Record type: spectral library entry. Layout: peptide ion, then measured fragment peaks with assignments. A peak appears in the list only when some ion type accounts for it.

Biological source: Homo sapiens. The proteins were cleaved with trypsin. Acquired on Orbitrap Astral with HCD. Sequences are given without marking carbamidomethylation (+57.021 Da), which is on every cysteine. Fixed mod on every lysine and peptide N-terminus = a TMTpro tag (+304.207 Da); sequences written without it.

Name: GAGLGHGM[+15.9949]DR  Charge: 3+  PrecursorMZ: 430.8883
110.071	100	imm. H
158.093	15	y1-NH3
175.119	42	y1
195.087	10	int. GH
284.135	35	y5-CH4SO²⁺
290.145	11	y2
316.132	10	y5²⁺
362.236	10	b1
409.554	7	parent-CH4SO³⁺
418.739	6	b7-H2O²⁺
433.270	11	b2
490.293	86	b3
492.257	11	b8-H2O²⁺
494.203	23	y4
501.262	7	b8²⁺
567.261	11	y5-CH4SO
603.376	27	b4
624.281	22	y6-CH4SO
660.397	31	b5
Conf.: 99%